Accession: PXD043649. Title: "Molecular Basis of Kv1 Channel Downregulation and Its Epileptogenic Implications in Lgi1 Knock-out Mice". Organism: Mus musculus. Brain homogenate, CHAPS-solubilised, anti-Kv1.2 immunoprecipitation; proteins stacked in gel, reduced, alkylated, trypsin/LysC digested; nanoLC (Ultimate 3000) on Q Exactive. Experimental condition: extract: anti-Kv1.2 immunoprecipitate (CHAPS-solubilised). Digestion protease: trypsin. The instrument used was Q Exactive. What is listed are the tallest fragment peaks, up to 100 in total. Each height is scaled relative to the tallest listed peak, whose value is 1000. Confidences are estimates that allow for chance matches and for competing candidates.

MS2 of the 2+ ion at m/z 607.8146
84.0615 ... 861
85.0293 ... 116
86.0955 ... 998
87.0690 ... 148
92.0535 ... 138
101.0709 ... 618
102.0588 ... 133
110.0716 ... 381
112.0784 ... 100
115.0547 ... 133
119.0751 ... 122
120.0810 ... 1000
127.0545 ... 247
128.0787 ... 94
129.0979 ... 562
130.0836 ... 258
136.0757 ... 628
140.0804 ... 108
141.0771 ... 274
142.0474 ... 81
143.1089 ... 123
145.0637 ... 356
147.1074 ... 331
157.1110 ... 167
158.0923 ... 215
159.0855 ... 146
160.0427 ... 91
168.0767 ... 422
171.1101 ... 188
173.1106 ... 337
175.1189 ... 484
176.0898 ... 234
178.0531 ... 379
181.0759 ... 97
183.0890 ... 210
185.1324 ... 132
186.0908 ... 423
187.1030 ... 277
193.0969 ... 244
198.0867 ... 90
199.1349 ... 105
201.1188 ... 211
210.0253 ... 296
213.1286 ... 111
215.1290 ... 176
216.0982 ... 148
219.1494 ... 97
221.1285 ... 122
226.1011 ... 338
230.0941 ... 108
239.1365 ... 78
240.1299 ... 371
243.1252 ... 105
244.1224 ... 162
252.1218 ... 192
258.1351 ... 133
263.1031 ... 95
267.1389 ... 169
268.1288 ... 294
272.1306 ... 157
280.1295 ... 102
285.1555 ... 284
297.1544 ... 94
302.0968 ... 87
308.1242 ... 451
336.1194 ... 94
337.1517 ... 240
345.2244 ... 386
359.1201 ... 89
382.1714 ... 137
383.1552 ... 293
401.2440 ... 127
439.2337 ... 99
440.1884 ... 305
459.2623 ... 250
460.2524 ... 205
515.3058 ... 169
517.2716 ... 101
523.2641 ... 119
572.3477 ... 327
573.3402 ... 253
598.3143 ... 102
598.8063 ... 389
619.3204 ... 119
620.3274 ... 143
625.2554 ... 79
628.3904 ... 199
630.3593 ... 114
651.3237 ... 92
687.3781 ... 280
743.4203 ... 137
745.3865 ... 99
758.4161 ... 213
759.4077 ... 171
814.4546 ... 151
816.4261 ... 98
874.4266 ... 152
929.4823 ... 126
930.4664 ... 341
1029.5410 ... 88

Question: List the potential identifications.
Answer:
- QGVD(cam)ADINGLR, fairly high, 85%

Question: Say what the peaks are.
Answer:
m/z 86.0955: immonium L/I
m/z 101.0709: a1
m/z 158.0923: a2
m/z 168.0767: b2-18
m/z 175.1189: y1
m/z 186.0908: b2
m/z 268.1288: b3-17
m/z 285.1555: b3
m/z 345.2244: y3
m/z 359.1201: int D(cam)AD
m/z 459.2623: y4
m/z 572.3477: y5
m/z 598.8063: precursor-18^2
m/z 625.2554: b6-18
m/z 687.3781: y6
m/z 758.4161: y7
m/z 930.4664: y8
m/z 1029.5410: y9

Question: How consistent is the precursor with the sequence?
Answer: From the calculated m/z, 607.8098, an error of +7.8 ppm follows.

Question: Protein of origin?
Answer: Keratin, type I cytoskeletal 9 (KRT9, P35527, Homo sapiens), residues 251 to 261.

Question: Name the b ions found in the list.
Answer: b2 and b3.

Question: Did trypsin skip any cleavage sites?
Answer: Missed sites: 0.